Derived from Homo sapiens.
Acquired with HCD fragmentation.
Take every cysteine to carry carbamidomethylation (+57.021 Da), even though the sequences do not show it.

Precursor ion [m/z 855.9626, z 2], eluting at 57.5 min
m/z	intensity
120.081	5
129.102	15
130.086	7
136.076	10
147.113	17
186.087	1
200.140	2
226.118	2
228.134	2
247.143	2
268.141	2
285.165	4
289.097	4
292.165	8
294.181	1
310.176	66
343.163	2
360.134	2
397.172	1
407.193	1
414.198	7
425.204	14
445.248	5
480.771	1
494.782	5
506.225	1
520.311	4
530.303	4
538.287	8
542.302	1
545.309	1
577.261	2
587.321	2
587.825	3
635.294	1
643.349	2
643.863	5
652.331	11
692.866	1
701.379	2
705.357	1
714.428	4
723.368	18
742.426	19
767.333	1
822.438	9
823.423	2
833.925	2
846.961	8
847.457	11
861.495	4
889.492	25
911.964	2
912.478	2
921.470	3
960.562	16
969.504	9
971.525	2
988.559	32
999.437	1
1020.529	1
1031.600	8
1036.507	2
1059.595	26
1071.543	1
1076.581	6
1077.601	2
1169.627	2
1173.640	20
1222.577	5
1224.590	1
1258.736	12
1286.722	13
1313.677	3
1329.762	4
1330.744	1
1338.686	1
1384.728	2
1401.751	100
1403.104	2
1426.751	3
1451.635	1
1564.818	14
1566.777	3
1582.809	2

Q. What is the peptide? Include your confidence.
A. AGRLGSTVFVANLDYK (very strong)

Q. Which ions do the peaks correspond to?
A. 1401.75 (b(14)), 310.18 (y(2)), 988.56 (b(10)), 1059.60 (b(11)), 889.49 (b(9)), 1173.64 (b(12)), 742.43 (b(8)), 723.37 (y(6)), 147.11 (y(1)), 960.56 (a(10)), 129.10 (y(1)-H2O), 1564.82 (b(15)), 425.20 (y(3)), 1286.72 (b(13)), 1258.74 (a(13)), 652.33 (y(5)), 847.46 (parent-NH3^2), 136.08 (imm(Y)), 969.50 (y(8)), 822.44 (y(7)), 846.96 (parent-H2O^2), 1031.60 (a(11)), 538.29 (y(4)), 292.17 (y(2)-H2O), 130.09 (y(1)-NH3), 414.20 (int(ANLD)), 494.78 (b(10)^2), 120.08 (imm(F)), 643.86 (b(13)^2), 445.25 (b(9)^2), 285.17 (b(3)), 714.43 (a(8)), 530.30 (b(11)^2), 861.50 (a(9)), 1313.68 (y(12)), 1426.75 (y(13)), 643.35 (b(7)), 343.16 (int(NLD)), 1169.63 (y(10)), 200.14 (int(NL-CO)), 228.13 (int(NL)), 1384.73 (b(14)-NH3), 701.38 (b(14)^2), 247.14 (int(VF)), 268.14 (b(3)-NH3), 587.32 (b(12)^2), 971.53 (b(10)-NH3), 407.19 (y(3)-H2O), 186.09 (int(AN)), 692.87 (b(14)-NH3^2), 542.30 (b(6)), 705.36 (y(6)-H2O), 506.23 (int(NLDY))